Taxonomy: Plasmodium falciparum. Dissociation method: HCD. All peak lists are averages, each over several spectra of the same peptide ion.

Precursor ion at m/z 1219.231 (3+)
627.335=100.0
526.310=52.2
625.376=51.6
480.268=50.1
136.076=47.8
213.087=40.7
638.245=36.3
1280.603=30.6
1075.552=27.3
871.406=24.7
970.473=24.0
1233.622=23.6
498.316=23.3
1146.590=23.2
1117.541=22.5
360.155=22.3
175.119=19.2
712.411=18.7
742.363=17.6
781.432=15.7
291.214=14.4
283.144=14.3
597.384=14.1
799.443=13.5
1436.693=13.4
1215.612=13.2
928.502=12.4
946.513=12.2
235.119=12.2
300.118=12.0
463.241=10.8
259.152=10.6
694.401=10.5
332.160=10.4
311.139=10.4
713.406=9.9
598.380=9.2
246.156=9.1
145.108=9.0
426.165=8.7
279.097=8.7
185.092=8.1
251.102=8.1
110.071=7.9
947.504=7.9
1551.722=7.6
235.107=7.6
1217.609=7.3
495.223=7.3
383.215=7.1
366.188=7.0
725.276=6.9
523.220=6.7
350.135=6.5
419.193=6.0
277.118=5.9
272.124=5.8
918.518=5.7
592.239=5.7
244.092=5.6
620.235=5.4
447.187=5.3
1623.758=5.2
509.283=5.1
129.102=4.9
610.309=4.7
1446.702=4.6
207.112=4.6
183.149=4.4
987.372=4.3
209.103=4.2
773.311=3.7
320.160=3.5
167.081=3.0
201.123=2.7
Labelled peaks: 175.119 (y1+ +R) | 246.156 (y2+ +A) | 383.215 (y3+ +H) | 480.268 (y4+ +P) | 627.335 (y5+ +F) | 742.363 (y6+ +D) | 871.406 (y7+ +E) | 970.473 (y8+ +V) | 1117.541 (y9+ +F) | 1280.603 (y10+ +Y) | 1436.693 (y12+ +GV) | 1551.722 (y13+ +D) | 259.152 (b1+ +[iTRAQ4plex]-N) | 526.310 (b4+ +GPI) | 625.376 (b5+ +V) | 712.411 (b6+ +S) | 799.443 (b7+ +S) | 946.513 (b8+ +F) | 1075.552 (b9+ +E) | 1146.590 (b10+ +A) | 1233.622 (b11+ +S) | 366.188 (y3-NH3+) | 463.241 (y4-NH3+) | 610.309 (y5-NH3+) | 509.283 (b4-NH3+) | 694.401 (b6-H2O+) | 781.432 (b7-H2O+) | 928.502 (b8-H2O+) | 1215.612 (b11-H2O+) | 498.316 (a4+) | 597.384 (a5+) | 918.518 (a8+) | 167.081 (internal SP-H2O) | 185.092 (internal SP) | 207.112 (internal SF-CO) | 209.103 (internal HA) | 213.087 (internal PD) | 235.107 (internal SF) | 235.119 (internal PH) | 244.092 (internal ADG) | 251.102 (internal YD-CO) | 272.124 (internal DGV) | 277.118 (internal FE) | 279.097 (internal YD) | 283.144 (internal FY-CO) | 300.118 (internal SPD) | 311.139 (internal FY) | 320.160 (internal GVY) | 350.135 (internal DYA) | 360.155 (internal PDF) | 426.165 (internal DFY) | 447.187 (internal SPDF) | 523.220 (internal PDFY) | 638.245 (internal PDFYD) | 110.071 (imm(H)) | 136.076 (imm(Y)) | 145.108 (tag ion) | 598.380 (a5+ M+1) | 713.406 (b6+ M+1) | 947.504 (b8+ M+1)
Candidates, best first:
* [iTRAQ4plex]-NGPIVSSFEASPDFYDYADGVYFVEDFPHAR (confident, 99%)
PTMs: an iTRAQ 4-plex tag on the N-terminus; Formula: C167[13C]3H231N38[15N]O52; Matched intensity: 92%; From protein: Dipeptidyl aminopeptidase 1 (DPAP1, Q8IIJ9); Taxon: Plasmodium falciparum; Order not shown by the fragments: G2-I4, P12-A18, G20-V21